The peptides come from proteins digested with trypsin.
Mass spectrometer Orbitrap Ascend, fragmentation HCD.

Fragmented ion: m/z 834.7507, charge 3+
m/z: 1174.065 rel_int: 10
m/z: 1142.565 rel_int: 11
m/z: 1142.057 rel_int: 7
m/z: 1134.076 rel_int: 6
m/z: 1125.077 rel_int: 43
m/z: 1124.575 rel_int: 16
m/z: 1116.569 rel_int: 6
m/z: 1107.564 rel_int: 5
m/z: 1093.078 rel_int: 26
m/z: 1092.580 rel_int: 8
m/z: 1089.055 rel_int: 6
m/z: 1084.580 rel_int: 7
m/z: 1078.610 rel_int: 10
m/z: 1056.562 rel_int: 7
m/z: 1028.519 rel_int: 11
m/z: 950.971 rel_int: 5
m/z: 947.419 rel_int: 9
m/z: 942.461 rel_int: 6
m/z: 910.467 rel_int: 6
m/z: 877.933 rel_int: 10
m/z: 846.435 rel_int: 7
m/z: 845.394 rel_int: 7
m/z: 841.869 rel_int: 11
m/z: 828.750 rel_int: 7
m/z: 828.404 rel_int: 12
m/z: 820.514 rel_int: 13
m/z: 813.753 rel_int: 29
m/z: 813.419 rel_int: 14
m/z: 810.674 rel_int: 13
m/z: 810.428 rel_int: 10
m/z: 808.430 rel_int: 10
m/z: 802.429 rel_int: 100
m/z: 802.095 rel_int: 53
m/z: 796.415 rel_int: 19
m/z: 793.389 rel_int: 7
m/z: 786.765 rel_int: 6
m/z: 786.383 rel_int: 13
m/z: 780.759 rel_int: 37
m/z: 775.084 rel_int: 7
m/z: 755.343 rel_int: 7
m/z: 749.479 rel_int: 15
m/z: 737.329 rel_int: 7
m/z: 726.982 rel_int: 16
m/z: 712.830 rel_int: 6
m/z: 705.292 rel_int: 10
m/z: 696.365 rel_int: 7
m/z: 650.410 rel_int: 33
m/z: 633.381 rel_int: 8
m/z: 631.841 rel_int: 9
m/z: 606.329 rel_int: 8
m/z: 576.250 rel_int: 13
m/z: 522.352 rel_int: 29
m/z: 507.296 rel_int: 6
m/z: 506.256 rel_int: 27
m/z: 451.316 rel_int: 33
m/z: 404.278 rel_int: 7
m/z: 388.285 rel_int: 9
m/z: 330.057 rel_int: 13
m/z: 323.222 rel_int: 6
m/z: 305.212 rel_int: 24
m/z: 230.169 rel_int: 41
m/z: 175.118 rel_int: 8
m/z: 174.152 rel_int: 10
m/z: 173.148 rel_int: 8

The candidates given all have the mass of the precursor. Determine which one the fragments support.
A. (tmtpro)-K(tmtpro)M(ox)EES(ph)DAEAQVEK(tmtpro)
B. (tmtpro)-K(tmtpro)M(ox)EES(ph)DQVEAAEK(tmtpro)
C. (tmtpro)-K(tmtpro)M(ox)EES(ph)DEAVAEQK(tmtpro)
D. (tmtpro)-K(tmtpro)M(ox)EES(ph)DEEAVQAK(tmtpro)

(tmtpro)-K(tmtpro)M(ox)EES(ph)DEEAVQAK(tmtpro), labeled D. Ion types: b and y; matched: 4 for A, 4 for B, 4 for C and 8 for D.

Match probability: 99%
Ions assigned: 305.212 whole tag; 451.316 y1; 507.296 b3++; 522.352 y2; 606.329 b5-H3PO4++; 633.381 y3-NH3; 650.410 y3; 712.830 b6++; 749.479 y4; 802.095 p-H3PO4+++; 802.429 p-H3PO4+++ iso1; 813.419 p-CH4SO+++; 813.753 p-CH4SO+++ iso1; 820.514 y5; 828.404 b9-H3PO4++; 828.750 p-H2O+++; 841.869 b8++; 877.933 b10-H3PO4++